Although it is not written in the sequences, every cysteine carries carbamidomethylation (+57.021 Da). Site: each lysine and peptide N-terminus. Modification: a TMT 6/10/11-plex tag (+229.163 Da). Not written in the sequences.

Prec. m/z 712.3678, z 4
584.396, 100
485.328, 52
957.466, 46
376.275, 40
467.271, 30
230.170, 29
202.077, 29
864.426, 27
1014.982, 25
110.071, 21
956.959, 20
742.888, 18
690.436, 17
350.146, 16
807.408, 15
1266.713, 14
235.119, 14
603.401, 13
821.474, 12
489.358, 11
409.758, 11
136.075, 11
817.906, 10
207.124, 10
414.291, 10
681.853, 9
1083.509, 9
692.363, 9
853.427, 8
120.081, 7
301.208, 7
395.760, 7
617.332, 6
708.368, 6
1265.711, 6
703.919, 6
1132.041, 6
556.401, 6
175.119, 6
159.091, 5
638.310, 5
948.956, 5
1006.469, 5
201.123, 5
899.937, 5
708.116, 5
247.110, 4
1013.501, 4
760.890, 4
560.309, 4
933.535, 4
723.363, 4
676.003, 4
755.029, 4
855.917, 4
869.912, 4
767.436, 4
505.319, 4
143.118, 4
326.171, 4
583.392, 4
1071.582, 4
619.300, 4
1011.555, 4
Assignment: no reliable match

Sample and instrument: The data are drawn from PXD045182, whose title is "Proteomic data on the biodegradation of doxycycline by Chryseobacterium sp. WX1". Organism(s): Chryseobacterium sp. P567. Sample conditions: strain: WX1; material: cells; time: 24 h; medium: doxycycline degradation medium. The digesting enzyme was trypsin. Mass spectrometer Orbitrap Exploris 480, fragmentation HCD.